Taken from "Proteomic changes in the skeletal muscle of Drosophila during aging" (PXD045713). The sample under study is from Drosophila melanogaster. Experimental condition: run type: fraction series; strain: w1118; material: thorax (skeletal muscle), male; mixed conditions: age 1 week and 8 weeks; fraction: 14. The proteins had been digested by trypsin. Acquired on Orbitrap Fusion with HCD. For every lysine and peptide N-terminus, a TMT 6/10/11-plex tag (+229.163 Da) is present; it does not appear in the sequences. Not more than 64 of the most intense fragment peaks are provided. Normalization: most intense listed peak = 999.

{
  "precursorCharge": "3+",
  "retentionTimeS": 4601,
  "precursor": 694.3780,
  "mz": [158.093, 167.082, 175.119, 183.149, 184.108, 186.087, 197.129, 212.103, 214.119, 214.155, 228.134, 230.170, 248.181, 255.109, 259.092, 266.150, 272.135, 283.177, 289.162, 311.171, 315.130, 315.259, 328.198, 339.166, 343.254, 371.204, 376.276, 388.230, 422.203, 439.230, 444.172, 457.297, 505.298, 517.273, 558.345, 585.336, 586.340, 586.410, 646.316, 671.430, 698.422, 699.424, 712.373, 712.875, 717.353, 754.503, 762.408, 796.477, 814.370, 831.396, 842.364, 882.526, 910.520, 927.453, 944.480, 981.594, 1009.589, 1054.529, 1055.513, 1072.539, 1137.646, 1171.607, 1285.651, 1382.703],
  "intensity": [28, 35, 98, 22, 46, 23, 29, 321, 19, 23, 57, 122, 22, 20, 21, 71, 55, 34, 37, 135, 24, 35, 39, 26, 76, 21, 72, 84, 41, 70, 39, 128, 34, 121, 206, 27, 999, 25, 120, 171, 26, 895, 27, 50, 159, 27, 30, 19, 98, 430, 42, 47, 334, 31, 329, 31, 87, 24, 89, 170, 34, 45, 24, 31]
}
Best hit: INEIPNVQINAEEVNR, confident, 99%
PTMs: only the fixed ones
Molecular formula: C86[13C]4H150N25[15N]O30
Theoretical neutral mass: 2080.1116 Da
Intensity explained: 89%
Backbone bonds with an ion: 15 of 15
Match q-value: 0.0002
Protein: E3 ubiquitin-protein ligase Iruka (Iru, Q9VHI7)
Precursor neutral mass: 2080.112 Da
Residues the ladder does not order: none
Annotated peaks: y1-17 158.093, y1 175.119, int PN-28 184.108, int NA 186.087, int PN 212.103, int NV 214.119, int VQ 228.134, intact tag 230.170, int EE 259.092, y2-17 272.135, y2 289.162, int PNV 311.171, int NAE 315.130, a1 315.259, b1 343.254, y3-17 371.204, y3 388.230, int PNVQ 439.230, int NAEE 444.172, b2 457.297, y4 517.273, a3 558.345, b3 586.340, y5 646.316, a4 671.430, b4 699.424, y6 717.353, b5 796.477, y7-17 814.370, y7 831.396, a6 882.526, b6 910.520, y8-17 927.453, y8 944.480, a7 981.594, b7 1009.589, y9-18 1054.529, y9-17 1055.513, y9 1072.539, b8 1137.646, y10 1171.607, y11 1285.651, y12 1382.703